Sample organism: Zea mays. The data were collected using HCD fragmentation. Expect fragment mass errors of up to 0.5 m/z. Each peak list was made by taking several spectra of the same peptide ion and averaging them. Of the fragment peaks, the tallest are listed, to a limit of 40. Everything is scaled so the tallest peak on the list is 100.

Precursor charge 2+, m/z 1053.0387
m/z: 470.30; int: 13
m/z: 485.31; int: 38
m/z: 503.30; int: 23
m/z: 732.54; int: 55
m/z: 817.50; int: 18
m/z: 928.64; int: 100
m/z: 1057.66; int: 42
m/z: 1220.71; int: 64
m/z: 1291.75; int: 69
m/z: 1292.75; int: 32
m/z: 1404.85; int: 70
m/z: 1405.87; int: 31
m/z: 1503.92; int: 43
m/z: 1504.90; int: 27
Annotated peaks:
y9: 928.64
y13: 1404.85
y12: 1291.75
y11: 1220.71
y7: 732.54
y14: 1503.92
y10: 1057.66
b4-H2O: 485.31
y12 isotope: 1292.75
y13 isotope: 1405.87
y14 isotope: 1504.90
b4: 503.30
Potential peptides:
  DWSNVVLAYEPVWAIGTGK, probability 0.90
Elemental formula: C99H145N23O28; Intensity explained: 95%; Cleavages seen: 8 of 18